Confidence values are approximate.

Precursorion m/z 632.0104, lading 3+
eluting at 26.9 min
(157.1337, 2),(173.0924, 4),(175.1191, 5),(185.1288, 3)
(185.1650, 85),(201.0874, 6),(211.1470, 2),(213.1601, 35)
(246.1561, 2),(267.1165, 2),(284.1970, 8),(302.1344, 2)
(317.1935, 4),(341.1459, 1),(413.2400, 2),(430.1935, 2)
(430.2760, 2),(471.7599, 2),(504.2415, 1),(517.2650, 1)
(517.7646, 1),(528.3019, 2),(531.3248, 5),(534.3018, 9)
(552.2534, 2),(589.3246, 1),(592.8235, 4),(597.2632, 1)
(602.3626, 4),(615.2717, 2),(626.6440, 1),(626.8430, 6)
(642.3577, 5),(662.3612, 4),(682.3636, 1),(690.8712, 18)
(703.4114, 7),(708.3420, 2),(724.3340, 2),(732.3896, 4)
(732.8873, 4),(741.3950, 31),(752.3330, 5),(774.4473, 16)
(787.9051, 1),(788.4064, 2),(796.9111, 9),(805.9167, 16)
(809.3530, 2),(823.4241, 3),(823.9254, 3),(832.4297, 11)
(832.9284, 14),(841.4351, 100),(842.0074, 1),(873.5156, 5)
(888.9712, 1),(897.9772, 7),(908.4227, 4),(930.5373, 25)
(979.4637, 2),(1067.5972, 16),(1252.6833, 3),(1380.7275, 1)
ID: VIAETGAGQHGVATATIAAR - confident, 99%
Modifications: none | Elemental formula: C80H136N26O27 | Theoretical neutral mass: 1893.0068 Da | Share of listed intensity explained: 89% | Source protein: Tryptophan synthase beta chain (trpB, Q0K8H5) | Location: 109-128 | Order not shown by the fragments: G8-Q9
Interpreted peaks:
int. IA-CO: 157.1337
int. AT: 173.0924
y1: 175.1191
int. IA: 185.1288
a2: 185.1650
int. AE: 201.0874
b2: 213.1601
y2: 246.1561
b3: 284.1970
int. AET: 302.1344
y3: 317.1935
b4: 413.2400
y4: 430.2760
y5: 531.3248
y11++: 534.3018
y12-H2O++: 589.3246
y6: 602.3626
y13++: 626.8430
y14++: 662.3612
y15++: 690.8712
y7: 703.4114
y16-H2O++: 732.3896
y16-H2O++ M+1: 732.8873
y16++: 741.3950
y8: 774.4473
y17-H2O++: 796.9111
y17++: 805.9167
y18-H2O++: 832.4297
y18-NH3++: 832.9284
y18++: 841.4351
y9: 873.5156
y19-H2O++: 888.9712
y19++: 897.9772
y10: 930.5373
y11: 1067.5972
y13: 1252.6833
y15: 1380.7275

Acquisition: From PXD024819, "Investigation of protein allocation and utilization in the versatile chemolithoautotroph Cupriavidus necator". The sample derives from Cupriavidus necator H16. The sample: strain: H16 (DSM 428); genome: GCA_000009285.2; material: whole cells; setting: chemostat steady state; medium: minimal medium, ammonium limitation (fructose carbon source); dilution rate: 0.25 per hour. The protease here was trypsin. Instrument: Q Exactive HF; fragmentation: HCD.